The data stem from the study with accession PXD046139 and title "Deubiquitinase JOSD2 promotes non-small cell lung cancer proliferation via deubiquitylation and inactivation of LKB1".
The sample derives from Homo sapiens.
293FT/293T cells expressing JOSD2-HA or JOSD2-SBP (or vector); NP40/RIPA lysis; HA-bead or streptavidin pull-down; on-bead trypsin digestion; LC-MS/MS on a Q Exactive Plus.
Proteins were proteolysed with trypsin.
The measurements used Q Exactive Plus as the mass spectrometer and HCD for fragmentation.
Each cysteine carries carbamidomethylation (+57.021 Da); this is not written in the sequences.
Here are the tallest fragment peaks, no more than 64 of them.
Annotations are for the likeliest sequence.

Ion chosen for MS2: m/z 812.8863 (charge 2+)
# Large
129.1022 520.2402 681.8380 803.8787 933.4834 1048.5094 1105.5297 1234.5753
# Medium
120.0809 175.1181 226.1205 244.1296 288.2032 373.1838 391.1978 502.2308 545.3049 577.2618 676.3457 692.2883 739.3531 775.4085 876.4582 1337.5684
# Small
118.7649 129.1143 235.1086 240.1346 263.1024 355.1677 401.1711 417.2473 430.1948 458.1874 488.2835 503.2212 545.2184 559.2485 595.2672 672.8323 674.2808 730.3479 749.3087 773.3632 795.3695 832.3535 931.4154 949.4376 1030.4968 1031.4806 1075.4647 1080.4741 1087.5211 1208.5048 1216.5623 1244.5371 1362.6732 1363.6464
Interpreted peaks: y1 +R 175.1181; y3 +SE 391.1978; y4 +E 520.2402; y5 +G 577.2618; b8 949.4376; b9 +V 1048.5094; b10 +G 1105.5297; b11 +E 1234.5753; y3-H2O 373.1838; y4-H2O 502.2308; y5-H2O 559.2485; b9-H2O 1030.4968; b9-NH3 1031.4806; b10-H2O 1087.5211; b11-H2O 1216.5623; precursor-H2O++ 803.8787; immonium R 129.1143
Peptide call: GPELM[+15.9949]NKYVGESER (confidence 75%)
Observed mass: 1623.758 Da